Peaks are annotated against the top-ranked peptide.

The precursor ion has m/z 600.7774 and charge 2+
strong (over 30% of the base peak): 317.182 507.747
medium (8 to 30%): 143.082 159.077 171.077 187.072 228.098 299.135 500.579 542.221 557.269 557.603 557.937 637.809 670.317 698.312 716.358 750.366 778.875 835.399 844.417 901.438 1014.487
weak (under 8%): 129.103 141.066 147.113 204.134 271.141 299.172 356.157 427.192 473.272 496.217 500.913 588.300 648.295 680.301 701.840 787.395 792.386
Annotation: 147.113 is y1, 204.134 is y2, 317.182 is y3, 473.272 is y5, 588.300 is y6, 716.358 is y8, 787.395 is y9, 844.417 is y10, 901.438 is y11, 1014.487 is y12, 507.747 is y12²⁺, 187.072 is b2, 542.221 is b7, 129.103 is y1-H2O, 299.172 is y3-H2O, 159.077 is a2, 143.082 is internal P(+15.99)G-CO, 171.077 is internal P(+15.99)G, 228.098 is internal P(+15.99)GG, 299.135 is internal P(+15.99)GGA, 356.157 is internal P(+15.99)GGAG, 427.192 is internal P(+15.99)GGAGA
Peptide: GEP(+15.99)GGAGADGVP(+15.99)GK, fairly confident, 90%
PTMs: oxidation on P3 and oxidation on P12
Chemical formula: C48H77N15O21
Precursor error: -1.3 ppm
Matched intensity: 63%
Backbone bonds with an ion: 11 of 13
Stretches of unproven order: G1-E2, G10-V11

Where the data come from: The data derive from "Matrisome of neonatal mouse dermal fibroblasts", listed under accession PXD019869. Biological source: Mus musculus. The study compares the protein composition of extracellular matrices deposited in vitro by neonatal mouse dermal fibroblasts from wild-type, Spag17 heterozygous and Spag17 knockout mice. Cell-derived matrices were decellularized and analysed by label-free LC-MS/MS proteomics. Fibroblast-derived ECM decellularized (Triton X-100, ammonium hydroxide), solubilized in 8 M urea/DTT, deglycosylated, Lys-C/trypsin digested; nanoLC C18 120-min gradient, Orbitrap Velos Pro, data-dependent top-10 HCD. Proteins were proteolysed with trypsin. The measurements were made on LTQ Orbitrap Velos.